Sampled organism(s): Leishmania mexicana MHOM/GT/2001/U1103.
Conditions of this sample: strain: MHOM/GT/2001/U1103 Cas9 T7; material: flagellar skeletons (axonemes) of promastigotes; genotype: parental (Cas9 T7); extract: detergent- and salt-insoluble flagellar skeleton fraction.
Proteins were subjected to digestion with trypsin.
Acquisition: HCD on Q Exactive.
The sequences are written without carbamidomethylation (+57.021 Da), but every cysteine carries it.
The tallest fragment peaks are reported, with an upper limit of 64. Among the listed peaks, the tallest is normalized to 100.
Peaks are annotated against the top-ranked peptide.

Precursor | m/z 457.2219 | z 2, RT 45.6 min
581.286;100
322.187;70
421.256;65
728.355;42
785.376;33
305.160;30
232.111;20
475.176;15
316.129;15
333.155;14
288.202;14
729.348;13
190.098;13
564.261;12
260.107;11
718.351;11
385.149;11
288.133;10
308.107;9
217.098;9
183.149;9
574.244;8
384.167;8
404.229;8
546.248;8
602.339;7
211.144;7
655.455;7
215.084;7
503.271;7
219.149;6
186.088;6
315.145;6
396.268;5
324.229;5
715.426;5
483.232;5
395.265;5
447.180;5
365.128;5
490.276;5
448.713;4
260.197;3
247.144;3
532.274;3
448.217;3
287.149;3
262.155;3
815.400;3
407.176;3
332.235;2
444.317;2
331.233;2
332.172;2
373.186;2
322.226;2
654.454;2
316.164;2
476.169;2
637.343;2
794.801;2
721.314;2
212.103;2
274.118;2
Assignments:
186.088  b2
219.149  int(VF-CO)
232.111  int(CV-CO)
247.144  int(VF)
260.107  int(CV)
305.160  a3
308.107  int(FC)
315.145  b3-H2O
316.129  b3-NH3
322.187  y2
333.155  b3
365.128  int(GFC)
404.229  y3-NH3
407.176  int(FCV)
421.256  y3
448.217  precursor-H2O^2
475.176  b4-H2O
564.261  y4-NH3
574.244  b5-H2O
581.286  y4
721.314  b6-H2O
728.355  y5
785.376  y6
Best match: QGFCVFR (confident, 99%)
Modified residues: only the fixed ones | Elemental formula: C41H60N12O10S | Theoretical neutral mass: 912.4276 Da | Error: +1.8 ppm | Explained intensity: 69% | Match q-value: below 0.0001